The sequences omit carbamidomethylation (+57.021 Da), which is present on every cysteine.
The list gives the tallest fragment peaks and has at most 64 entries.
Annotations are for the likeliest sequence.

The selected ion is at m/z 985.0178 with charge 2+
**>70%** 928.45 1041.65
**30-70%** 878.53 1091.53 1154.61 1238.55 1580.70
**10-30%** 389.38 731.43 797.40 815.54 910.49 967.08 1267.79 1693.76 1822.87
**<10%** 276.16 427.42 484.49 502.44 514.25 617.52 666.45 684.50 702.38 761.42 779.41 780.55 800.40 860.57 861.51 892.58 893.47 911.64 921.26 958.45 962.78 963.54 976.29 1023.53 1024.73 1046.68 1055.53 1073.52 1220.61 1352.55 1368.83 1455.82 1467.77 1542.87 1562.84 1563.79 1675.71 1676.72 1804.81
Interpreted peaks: 276.16 is y2 | 389.38 is y3 | 502.44 is y4 | 617.52 is y5 | 731.43 is y6 | 878.53 is y7 | 1041.65 is y8 | 1154.61 is y9 | 1267.79 is y10 | 1368.83 is y11 | 1455.82 is y12 | 1542.87 is y13 | 702.38 is b8 | 815.54 is b9 | 928.45 is b10 | 1091.53 is b11 | 1238.55 is b12 | 1352.55 is b13 | 1467.77 is b14 | 1580.70 is b15 | 1693.76 is b16 | 1822.87 is b17 | 684.50 is b8-H2O | 797.40 is b9-H2O | 910.49 is b10-H2O | 1073.52 is b11-H2O | 1220.61 is b12-H2O | 1562.84 is b15-H2O | 976.29 is parent-H2O++
Possible sequences:
1. GAQAVSSTLLYFNDIIEK - 0.99
Theoretical neutral mass: 1968.0204 Da | Matched intensity: 89% | Bonds covered: 13 of 17 | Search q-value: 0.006 | Precursor neutral mass: 1968.021 Da

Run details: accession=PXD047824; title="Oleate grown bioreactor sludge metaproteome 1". Proteins separated by SDS-PAGE (NuPAGE Bis-Tris), 12 gel fractions per sample, in-gel trypsin digestion; nanoLC (Ultimate 3000) coupled to LTQ-Orbitrap MS/MS. Sample details: organism: bioreactor sludge microbial community; material: anaerobic bioreactor sludge; treatment: oleate (C18:1); medium: oleate; extract: SDS-PAGE gel fraction, trypsin digest; method: nanoLC-MS/MS, LTQ-Orbitrap. Proteolysis: trypsin. Fragmentation by CID. Fragment tolerance: 0.5 m/z.